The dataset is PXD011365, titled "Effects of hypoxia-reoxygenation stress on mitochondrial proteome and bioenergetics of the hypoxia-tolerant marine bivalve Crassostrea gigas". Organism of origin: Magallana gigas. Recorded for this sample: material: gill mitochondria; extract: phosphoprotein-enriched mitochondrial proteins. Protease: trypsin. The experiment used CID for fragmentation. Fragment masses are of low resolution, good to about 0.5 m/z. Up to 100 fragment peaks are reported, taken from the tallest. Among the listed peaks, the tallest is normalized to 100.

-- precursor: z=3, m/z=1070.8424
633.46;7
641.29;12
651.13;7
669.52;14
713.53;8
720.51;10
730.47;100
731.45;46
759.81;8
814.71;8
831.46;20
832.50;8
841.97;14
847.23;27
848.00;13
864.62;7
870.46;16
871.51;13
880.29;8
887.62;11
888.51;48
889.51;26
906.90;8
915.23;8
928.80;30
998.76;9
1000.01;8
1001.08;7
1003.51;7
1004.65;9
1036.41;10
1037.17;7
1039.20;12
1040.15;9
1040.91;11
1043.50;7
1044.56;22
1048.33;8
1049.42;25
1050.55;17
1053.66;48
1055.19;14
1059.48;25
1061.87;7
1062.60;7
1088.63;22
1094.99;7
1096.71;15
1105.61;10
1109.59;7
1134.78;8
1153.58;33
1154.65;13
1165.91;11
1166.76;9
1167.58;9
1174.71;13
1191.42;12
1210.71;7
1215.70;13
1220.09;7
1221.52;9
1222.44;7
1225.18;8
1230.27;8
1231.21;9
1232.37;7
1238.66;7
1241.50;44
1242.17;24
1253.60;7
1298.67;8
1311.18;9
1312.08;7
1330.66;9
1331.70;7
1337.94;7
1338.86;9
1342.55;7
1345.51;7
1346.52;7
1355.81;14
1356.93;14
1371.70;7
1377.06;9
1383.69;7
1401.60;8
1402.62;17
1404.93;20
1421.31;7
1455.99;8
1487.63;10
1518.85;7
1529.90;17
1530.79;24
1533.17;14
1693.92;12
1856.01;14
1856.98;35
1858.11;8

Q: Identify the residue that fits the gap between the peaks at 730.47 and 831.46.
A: The observed gap, 100.99, agrees with the residue mass of threonine (T), 101.05.

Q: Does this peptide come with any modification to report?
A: No modification to report.

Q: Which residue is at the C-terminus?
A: Lysine (K).

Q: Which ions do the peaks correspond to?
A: y6 = 730.47, y8 = 888.51, y6 iso1 = 731.45, b23++ = 1241.50, b16++ = 928.80, b15++ = 847.23, y8 iso1 = 889.51, y10 = 1088.63, y7 = 831.46, y8-H2O = 870.46, b20-H2O++ = 1096.71, y13 iso1 = 1356.93, y19-H2O++ = 1055.19, y13 = 1355.81, b11 = 1215.70, b20++ = 1105.61, b7 = 720.51, y18++ = 998.76, b12 = 1330.66, y12 = 1298.67, y14++ = 759.81, b13 = 1401.60, b12 iso1 = 1331.70, y14 = 1518.85, y5 = 633.46, b13-H2O = 1383.69

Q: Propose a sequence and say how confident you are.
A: GPEPEPLSNYMDAQYYGPISIGTPPQNFK
Confidence: confident
Other contenders: nothing close

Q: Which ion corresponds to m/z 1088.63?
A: m/z 1088.63 is assigned as y10, that is, the last 10 residues (SIGTPPQNFK), charge 1+.